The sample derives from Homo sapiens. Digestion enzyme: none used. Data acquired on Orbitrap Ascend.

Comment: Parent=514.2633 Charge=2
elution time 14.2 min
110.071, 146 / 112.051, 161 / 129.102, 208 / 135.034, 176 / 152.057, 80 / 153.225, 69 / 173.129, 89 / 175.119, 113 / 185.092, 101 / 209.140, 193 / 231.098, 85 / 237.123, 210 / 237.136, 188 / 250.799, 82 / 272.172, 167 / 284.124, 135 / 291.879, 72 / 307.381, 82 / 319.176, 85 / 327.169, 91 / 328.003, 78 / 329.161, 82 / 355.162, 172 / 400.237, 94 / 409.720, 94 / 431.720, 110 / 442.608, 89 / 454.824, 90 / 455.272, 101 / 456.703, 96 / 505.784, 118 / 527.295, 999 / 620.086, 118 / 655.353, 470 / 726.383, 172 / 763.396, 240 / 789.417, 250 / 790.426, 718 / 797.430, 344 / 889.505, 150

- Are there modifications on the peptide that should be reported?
  No, nothing to report.

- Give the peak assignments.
  175.119 is y1; 272.172 is y2; 527.295 is y5; 655.353 is y6; 797.430 is y8; 231.098 is b2; 319.176 is y6-H2O^2+; 284.124 is b3-H2O; 355.162 is b4-H2O

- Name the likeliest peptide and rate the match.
  ETAAQGPTPR
Chance of being right: 99%

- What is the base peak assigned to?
  m/z 527.295 = y5; the last 5 residues (GPTPR), charge 1+.

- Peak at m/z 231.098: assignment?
  Peak at m/z 231.098, assigned b2: the first 2 residues (ET), charge 1+.